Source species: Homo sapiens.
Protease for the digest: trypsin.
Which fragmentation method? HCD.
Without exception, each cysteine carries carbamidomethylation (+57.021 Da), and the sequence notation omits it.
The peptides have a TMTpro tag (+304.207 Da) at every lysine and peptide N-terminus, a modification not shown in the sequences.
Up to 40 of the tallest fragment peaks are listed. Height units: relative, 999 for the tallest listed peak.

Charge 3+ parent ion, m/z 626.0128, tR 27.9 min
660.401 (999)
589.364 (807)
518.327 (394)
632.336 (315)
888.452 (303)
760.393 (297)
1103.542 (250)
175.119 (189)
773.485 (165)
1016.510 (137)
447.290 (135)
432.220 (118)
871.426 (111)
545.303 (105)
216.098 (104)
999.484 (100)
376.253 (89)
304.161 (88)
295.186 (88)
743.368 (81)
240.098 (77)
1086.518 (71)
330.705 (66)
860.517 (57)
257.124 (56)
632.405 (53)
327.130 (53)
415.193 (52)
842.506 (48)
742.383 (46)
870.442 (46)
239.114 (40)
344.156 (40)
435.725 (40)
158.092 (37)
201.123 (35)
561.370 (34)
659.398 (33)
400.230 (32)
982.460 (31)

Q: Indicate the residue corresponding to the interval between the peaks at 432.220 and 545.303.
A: A gap of 113.083 fits leucine or isoleucine (L/I), residue mass 113.084.

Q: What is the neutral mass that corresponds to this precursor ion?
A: Multiplying (m/z − 1.00728) by 3 gives a neutral mass of 1875.017 Da.

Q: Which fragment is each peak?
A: 175.119 [y1 +R], 304.161 [y2 +E], 432.220 [y3 +Q], 545.303 [y4 +L], 632.336 [y5 +S], 760.393 [y6 +Q], 888.452 [y7 +Q], 1016.510 [y8 +Q], 1103.542 [y9 +S], 376.253 [b1 +A], 447.290 [b2 +A], 518.327 [b3 +A], 589.364 [b4 +A], 660.401 [b5 +A], 773.485 [b6 +L], 860.517 [b7 +S], 158.092 [y1-NH3], 415.193 [y3-NH3], 742.383 [y6-H2O], 743.368 [y6-NH3], 870.442 [y7-H2O], 871.426 [y7-NH3], 435.725 [y7-H2O^2], 999.484 [y8-NH3], 1086.518 [y9-NH3], 842.506 [b7-H2O], 561.370 [a4], 632.405 [a5], 201.123 [internal LS], 216.098 [internal SQ], 257.124 [internal QQ], 344.156 [internal SQQ]

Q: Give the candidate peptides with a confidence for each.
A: AAAAALSQQQSLQER, very high, 99%

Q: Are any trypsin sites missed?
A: Count: 0.

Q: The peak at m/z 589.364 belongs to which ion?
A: At m/z 589.364: b4, corresponding to the first 4 residues (AAAA), charge 1+.